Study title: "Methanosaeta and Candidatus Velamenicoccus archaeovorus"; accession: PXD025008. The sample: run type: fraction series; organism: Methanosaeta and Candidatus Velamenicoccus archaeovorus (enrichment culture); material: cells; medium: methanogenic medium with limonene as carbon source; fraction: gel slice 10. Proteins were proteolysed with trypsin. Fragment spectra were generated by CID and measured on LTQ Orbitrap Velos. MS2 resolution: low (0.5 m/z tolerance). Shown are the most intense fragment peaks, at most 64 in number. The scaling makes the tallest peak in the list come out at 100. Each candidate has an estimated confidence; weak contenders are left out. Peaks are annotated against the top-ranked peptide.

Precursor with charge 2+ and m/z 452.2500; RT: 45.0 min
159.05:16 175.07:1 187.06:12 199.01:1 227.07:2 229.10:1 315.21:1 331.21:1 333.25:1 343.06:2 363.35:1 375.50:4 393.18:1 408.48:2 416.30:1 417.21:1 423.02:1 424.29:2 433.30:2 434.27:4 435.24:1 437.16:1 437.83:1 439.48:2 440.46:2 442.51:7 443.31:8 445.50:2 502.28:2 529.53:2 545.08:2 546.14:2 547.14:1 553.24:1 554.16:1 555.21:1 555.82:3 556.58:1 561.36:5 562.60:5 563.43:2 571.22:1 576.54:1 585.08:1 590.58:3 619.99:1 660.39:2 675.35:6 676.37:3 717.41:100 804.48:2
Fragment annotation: b2 187.06 | b4 343.06 | prec-H2O²⁺ 443.31 | y4 561.36 | y6 717.41
Putative peptide: SVGVDLWK
ID confidence: confident
Could also be: none found
Calculated monoisotopic mass: 902.4862 Da; Precursor error: -0.8 ppm; Matched intensity: 55%; Backbone bonds with an ion: 2 of 7